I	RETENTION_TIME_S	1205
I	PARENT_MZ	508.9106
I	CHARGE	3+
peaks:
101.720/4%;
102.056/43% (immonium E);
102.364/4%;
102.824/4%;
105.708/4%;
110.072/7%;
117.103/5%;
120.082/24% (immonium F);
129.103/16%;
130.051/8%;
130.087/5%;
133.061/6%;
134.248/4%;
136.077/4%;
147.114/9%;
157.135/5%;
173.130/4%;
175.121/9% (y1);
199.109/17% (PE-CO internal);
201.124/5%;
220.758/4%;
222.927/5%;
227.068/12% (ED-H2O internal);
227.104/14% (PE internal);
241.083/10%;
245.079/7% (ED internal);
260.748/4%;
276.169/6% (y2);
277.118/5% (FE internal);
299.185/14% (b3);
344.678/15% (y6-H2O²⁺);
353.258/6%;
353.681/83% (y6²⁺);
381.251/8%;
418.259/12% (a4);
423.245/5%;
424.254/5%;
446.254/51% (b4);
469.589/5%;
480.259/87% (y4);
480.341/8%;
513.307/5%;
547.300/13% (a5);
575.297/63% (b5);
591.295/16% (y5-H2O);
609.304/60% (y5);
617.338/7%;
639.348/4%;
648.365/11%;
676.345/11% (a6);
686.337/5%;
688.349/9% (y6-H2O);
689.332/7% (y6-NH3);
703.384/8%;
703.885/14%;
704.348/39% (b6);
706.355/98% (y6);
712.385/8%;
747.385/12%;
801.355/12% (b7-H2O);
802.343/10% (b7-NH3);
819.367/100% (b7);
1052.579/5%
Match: RAAFEEDPEGFTR
Est. probability: 0.99
Modifications: none; Precursor mass error: +6.2 ppm; Backbone bonds with an ion: 9 of 12; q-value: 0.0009; Source protein: Mg-protoporphyrin IX chelatase (SAMN02745219_01188, A0A1M6EGB9); Measured neutral mass: 1523.710 Da; Residues the ladder does not order: R1-A3, G10-F11

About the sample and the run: The sample originates from Desulfofundulus sp. TPOSR. Sample conditions: strain: TPOSR (DSM 110707); genome: GCF_011393055.1; material: cells; treatment: methanol (20 mM) as electron donor; time: mid-exponential phase. Proteins were subjected to digestion with trypsin. Measured on Orbitrap Exploris 480 (HCD).